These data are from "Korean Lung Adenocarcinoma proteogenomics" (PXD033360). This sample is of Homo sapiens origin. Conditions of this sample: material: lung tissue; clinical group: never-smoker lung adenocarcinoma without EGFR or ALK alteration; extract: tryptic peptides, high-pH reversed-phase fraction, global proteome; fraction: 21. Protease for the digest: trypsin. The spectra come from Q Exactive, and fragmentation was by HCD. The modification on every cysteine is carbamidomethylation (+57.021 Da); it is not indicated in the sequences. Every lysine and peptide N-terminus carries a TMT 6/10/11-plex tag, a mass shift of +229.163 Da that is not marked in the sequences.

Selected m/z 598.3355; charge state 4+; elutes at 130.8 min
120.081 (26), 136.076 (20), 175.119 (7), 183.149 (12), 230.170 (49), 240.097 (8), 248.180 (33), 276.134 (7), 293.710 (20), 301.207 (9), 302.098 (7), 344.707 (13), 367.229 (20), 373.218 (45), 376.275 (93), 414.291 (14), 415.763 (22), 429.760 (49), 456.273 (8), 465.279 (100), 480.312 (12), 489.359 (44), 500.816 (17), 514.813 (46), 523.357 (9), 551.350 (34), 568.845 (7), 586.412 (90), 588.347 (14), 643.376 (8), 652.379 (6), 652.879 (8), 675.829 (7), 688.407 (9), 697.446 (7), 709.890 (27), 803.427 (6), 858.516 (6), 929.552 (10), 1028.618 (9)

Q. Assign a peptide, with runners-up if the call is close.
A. ALHHGLAVFQDEGAEPLK, 99%

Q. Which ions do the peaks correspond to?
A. 376.275 = y1 | 489.359 = y2 | 586.412 = y3 | 293.710 = y3++ | 301.207 = b1 | 414.291 = b2 | 551.350 = b3 | 688.407 = b4 | 344.707 = b4++ | 373.218 = b5++ | 858.516 = b6 | 429.760 = b6++ | 929.552 = b7 | 465.279 = b7++ | 1028.618 = b8 | 514.813 = b8++ | 588.347 = b9++ | 652.379 = b10++ | 709.890 = b11++ | 697.446 = y4-H2O | 456.273 = b7-H2O++ | 643.376 = b10-H2O++ | 523.357 = a3 | 276.134 = int FQ | 302.098 = int DEG | 120.081 = immonium F | 230.170 = whole tag | 652.879 = b10++ isotope